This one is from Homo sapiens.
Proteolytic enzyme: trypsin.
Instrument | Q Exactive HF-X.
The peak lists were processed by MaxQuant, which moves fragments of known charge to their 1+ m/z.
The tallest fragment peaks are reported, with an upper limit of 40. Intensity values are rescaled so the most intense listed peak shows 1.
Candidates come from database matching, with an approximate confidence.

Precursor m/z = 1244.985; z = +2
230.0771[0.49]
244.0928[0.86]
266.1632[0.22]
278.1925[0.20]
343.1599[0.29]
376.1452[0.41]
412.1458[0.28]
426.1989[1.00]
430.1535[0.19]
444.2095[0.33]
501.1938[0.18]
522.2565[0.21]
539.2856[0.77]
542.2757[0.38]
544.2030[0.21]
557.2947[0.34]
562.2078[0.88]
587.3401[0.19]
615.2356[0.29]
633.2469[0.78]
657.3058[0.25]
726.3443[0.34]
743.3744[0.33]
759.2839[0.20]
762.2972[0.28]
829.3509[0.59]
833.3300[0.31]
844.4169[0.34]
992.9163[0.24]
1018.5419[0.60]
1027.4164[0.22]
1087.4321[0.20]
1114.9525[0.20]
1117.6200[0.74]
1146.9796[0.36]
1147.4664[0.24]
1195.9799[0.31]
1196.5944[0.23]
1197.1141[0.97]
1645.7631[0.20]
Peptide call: DNLTLWTSDT[Phospho]QGDEAEAGEGGEN (65%) or DNLTLWTS[Phospho]DTQGDEAEAGEGGEN (30%)
Positional isomers that this scan does not fully resolve.
Protein: 14-3-3 protein zeta/delta (YWHAZ, P63104)
Matched peaks, taking the likeliest candidate:
230.0771	b2
244.0928	y2-H2O
343.1599	b3
376.1452	y4
426.1989	b4-H2O
430.1535	internal QGDE
444.2095	b4
539.2856	b5-H2O
544.2030	y6-H2O
557.2947	b5
562.2078	y6
615.2356	y7-H2O
633.2469	y7
726.3443	b6-NH3
743.3744	b6
762.2972	y8
833.3300	y9
844.4169	b7
1195.9799	parent-H3PO4²⁺